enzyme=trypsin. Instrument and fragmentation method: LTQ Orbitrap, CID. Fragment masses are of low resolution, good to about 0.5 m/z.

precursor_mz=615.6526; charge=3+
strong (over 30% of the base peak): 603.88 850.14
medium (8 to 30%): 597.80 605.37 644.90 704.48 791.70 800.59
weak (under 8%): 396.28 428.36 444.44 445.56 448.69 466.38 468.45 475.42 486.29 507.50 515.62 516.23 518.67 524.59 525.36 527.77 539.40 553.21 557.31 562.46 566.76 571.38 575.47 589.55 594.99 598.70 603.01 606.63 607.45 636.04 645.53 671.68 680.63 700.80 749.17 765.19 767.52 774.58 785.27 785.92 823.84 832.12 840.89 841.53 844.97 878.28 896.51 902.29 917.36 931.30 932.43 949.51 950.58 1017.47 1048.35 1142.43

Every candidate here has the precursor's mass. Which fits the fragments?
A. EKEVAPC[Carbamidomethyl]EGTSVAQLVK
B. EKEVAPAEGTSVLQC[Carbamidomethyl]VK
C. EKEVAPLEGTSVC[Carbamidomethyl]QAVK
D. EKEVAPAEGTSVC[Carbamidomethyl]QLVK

C, EKEVAPLEGTSVC[Carbamidomethyl]QAVK. Count of matched b and y ions: 9 for A, 6 for B, 21 for C and 6 for D.

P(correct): 0.99
Matched peaks:
475.42  y9++
486.29  b4+
557.31  b5+
571.38  b11++
605.37  y5+
644.90  y12++
704.48  y6+
767.52  b7+
800.59  b15++
850.14  b16++
896.51  b8+
949.51  y9+
950.58  y9+ iso1